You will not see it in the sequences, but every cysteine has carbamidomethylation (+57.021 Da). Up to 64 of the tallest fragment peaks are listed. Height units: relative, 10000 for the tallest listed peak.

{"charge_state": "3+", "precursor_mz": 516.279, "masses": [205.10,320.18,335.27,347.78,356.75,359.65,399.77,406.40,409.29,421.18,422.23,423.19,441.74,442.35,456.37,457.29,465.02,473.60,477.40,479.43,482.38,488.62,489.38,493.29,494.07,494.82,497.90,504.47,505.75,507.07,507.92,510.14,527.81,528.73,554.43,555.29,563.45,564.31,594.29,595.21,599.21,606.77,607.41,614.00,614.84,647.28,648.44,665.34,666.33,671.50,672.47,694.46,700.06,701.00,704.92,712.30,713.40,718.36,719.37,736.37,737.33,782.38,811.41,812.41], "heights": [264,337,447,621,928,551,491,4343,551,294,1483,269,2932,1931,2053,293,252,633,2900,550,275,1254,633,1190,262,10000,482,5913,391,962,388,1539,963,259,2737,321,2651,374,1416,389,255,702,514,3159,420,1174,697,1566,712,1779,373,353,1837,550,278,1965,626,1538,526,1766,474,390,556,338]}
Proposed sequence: HVFGASLVAATASTSK - 0.99
Elemental formula: C68H111N19O22
Cleavages seen: 8 of 15
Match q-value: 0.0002
From protein: Enoyl reductase (ER) domain-containing protein (KP509_05G034600, A0A8T2UMV8)
Position in protein: 260-275
Residues the ladder does not order: H1-S6, T14-K16
Assignments:
- 335.27: y(3)
- 356.75: b(7) 2+
- 406.40: b(8) 2+
- 422.23: y(4)
- 441.74: b(9) 2+
- 477.40: b(10) 2+
- 493.29: y(5)
- 527.81: b(11) 2+
- 563.45: b(12) 2+
- 594.29: y(6)
- 595.21: y(6) M+1
- 599.21: b(6)
- 606.77: b(13) 2+
- 665.34: y(7)
- 666.33: y(7) M+1
- 712.30: b(7)
- 713.40: b(7) M+1
- 718.36: y(8)-H2O
- 736.37: y(8)
- 737.33: y(8) M+1
- 811.41: b(8)
- 812.41: b(8) M+1

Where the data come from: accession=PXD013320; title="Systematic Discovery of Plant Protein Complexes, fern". Organism: Ceratopteris richardii. Sample conditions: run type: fraction series; material: frond extract; extract: native extract, size exclusion chromatography. Cleaved with trypsin. Which instrument? Orbitrap Fusion. MS2 resolution: low (0.5 m/z tolerance).